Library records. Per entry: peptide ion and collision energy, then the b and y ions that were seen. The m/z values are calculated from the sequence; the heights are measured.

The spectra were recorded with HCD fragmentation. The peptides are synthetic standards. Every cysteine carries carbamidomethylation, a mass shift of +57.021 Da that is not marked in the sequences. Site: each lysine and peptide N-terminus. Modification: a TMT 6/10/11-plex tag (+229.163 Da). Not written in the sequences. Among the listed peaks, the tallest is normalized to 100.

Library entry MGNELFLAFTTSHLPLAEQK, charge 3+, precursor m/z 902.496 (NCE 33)
BEGIN PEAKS
376.276:17.0 [y1]
504.334:10.0 [y2]
582.851:4.0 [y8 2+]
633.377:8.0 [y3]
661.318:3.0 [b4]
704.414:9.0 [y4]
774.402:6.0 [b5]
836.467:3.0 [y13 2+]
839.927:10.0 [b13 2+]
896.469:12.0 [b14 2+]
914.551:100.0 [y6]
921.470:11.0 [b6]
1027.635:11.0 [y7]
1034.554:6.0 [b7]
1105.591:9.0 [b8]
1541.787:3.0 [b12]
END PEAKS

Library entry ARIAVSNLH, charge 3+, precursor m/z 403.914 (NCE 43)
BEGIN PEAKS
156.077:100.0 [y1]
229.158:9.0 [b2 2+]
269.161:1.0 [y2]
285.156:1.0 [y5 2+]
285.700:1.0 [b3 2+]
301.207:4.0 [b1]
321.218:6.0 [b4 2+]
370.753:3.0 [b5 2+]
414.269:6.0 [b6 2+]
471.290:6.0 [b7 2+]
570.393:1.0 [b3]
641.430:3.0 [b4]
827.530:2.0 [b6]
941.573:4.0 [b7]
END PEAKS

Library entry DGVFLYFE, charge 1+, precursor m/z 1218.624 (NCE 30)
BEGIN PEAKS
295.129:2.0 [y2]
345.197:100.0 [b1]
402.219:6.0 [b2]
458.192:2.0 [y3]
501.287:26.0 [b3]
571.276:1.0 [y4]
648.355:44.0 [b4]
761.440:67.0 [b5]
874.435:2.0 [y7]
924.503:62.0 [b6]
1071.571:28.0 [b7]
END PEAKS

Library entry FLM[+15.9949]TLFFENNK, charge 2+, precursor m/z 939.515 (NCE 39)
BEGIN PEAKS
376.276:35.0 [y1]
377.239:100.0 [b1]
490.323:83.0 [b2]
604.362:33.0 [y3]
637.358:9.0 [b3]
733.404:18.0 [y4]
738.406:7.0 [b4]
851.490:6.0 [b5]
880.473:21.0 [y5]
998.558:3.0 [b6]
1027.541:20.0 [y6]
1140.625:15.0 [y7]
1145.627:1.0 [b7]
1241.673:8.0 [y8]
END PEAKS

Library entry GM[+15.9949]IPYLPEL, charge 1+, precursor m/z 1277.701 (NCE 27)
BEGIN PEAKS
358.197:11.0 [y3]
434.227:10.0 [b2]
471.281:2.0 [y4]
547.311:46.0 [b3]
644.364:2.0 [b4]
731.397:12.0 [y6]
807.427:24.0 [b5]
844.482:3.0 [y7]
920.511:100.0 [b6]
1146.607:7.0 [b8]
END PEAKS

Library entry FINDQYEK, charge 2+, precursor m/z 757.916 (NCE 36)
BEGIN PEAKS
376.276:100.0 [y1]
377.239:84.6 [b1]
490.323:26.9 [b2]
505.318:26.9 [y2]
604.366:15.4 [b3]
668.382:23.1 [y3]
719.393:69.2 [b4]
796.440:42.3 [y4]
847.451:26.9 [b5]
911.467:15.4 [y5]
1010.514:15.4 [b6]
1025.510:26.9 [y6]
1138.594:23.1 [y7]
1139.557:23.1 [b7]
END PEAKS